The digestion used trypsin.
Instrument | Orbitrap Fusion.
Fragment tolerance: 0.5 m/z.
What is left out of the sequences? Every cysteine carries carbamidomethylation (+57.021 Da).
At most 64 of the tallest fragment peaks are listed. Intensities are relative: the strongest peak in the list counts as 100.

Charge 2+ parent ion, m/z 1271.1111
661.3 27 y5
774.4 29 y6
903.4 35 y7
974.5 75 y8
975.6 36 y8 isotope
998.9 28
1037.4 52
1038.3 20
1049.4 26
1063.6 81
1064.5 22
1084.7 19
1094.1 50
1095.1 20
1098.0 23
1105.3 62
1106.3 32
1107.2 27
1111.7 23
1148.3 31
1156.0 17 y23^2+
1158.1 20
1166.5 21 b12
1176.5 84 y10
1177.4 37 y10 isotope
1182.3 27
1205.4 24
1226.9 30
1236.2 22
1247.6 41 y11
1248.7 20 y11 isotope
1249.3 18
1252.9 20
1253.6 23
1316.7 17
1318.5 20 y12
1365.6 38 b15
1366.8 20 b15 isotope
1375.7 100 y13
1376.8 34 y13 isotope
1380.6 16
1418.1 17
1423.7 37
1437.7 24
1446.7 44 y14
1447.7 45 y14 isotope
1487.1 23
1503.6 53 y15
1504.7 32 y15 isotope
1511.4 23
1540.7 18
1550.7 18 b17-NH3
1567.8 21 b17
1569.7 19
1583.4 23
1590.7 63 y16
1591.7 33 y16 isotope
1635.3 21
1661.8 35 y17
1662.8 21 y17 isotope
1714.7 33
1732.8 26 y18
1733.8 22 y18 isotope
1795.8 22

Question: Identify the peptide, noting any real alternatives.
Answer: MVVSTYQAASGAGAAAMAELEQQTR (0.99)

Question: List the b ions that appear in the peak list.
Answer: b12, b15 and b17.

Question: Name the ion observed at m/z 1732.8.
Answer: m/z 1732.8 is labelled y18, which refers to the last 18 residues (AASGAGAAAMAELEQQTR), charge 1+.